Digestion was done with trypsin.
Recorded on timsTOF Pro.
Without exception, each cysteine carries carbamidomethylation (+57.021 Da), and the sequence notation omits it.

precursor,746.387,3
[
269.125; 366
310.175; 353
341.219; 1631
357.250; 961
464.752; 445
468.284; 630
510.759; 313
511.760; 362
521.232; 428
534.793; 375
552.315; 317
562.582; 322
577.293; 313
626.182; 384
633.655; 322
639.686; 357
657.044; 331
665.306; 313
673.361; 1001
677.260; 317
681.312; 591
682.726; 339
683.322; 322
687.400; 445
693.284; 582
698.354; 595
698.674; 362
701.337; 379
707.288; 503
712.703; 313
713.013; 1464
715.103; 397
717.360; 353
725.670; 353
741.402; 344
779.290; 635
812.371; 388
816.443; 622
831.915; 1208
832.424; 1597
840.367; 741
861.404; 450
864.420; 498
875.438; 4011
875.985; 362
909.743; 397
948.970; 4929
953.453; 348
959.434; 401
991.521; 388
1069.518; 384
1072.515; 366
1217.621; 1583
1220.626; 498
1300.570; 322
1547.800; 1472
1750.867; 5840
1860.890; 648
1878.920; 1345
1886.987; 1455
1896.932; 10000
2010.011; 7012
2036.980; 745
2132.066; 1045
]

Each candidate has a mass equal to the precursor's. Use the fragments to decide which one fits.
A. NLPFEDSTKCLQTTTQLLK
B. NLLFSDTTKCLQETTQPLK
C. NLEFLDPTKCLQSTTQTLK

B: NLLFSDTTKCLQETTQPLK. Matching the b and y ions to the spectrum gives 1 for A, 12 for B and 1 for C.

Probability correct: 0.99
Peak labels: b3 341.219, y3 357.250, y4-17 468.284, y11^2 673.361, y6 687.400, y7 816.443, y14^2 831.915, y14^2+i 832.424, y15^2 875.438, y16^2 948.970, y10 1217.621, y13 1547.800, y16-18 1878.920, y16 1896.932, y17 2010.011